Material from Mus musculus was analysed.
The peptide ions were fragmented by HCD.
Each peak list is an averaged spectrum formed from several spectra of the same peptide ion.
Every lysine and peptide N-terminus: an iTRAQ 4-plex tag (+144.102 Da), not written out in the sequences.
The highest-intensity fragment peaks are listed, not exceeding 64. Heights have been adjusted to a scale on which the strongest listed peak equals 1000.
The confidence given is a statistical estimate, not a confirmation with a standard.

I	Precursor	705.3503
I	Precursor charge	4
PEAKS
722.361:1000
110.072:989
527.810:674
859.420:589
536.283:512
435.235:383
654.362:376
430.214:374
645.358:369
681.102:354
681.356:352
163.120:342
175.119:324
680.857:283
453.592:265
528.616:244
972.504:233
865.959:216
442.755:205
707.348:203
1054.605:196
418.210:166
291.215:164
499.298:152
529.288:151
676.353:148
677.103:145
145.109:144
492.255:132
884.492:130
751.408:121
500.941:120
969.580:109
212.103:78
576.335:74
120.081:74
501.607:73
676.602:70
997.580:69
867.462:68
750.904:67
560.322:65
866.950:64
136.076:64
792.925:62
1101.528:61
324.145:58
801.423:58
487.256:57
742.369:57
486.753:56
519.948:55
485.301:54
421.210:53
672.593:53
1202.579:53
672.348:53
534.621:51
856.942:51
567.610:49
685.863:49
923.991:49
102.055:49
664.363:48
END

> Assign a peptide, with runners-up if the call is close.
ATSRPINLGPSS[+79.9663]PNTEIHWTPYR 85%; or ATSRPINLGPS[+79.9663]SPNTEIHWTPYR 10%
The fragments leave the site open.

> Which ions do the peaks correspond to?
imm(E) at 102.055, imm(H) at 110.072, imm(Y) at 136.076, cleaved tag at 145.109, y1 at 175.119, internal PN at 212.103, internal HW at 324.145, y3-NH3 at 418.210, y6-H2O^2 at 421.210, y6^2 at 430.214, y3 at 435.235, b7^2 at 442.755, y7^2 at 486.753, y7^2+i at 487.256, b8^2 at 499.298, b9^2 at 527.810, y4 at 536.283, b4 at 560.322, b10^2 at 576.335, b12-H3PO4^2 at 654.362, prec-H3PO4^4 at 680.857, prec-H3PO4^4+i at 681.102, prec-H3PO4^4+2i at 681.356, y11^2 at 707.348, y5 at 722.361, y6 at 859.420, y7 at 972.504, b8 at 997.580, b9 at 1054.605, y9 at 1202.579

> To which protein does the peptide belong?
Vinexin (Sorbs3, Q9R1Z8), residues 658 to 680.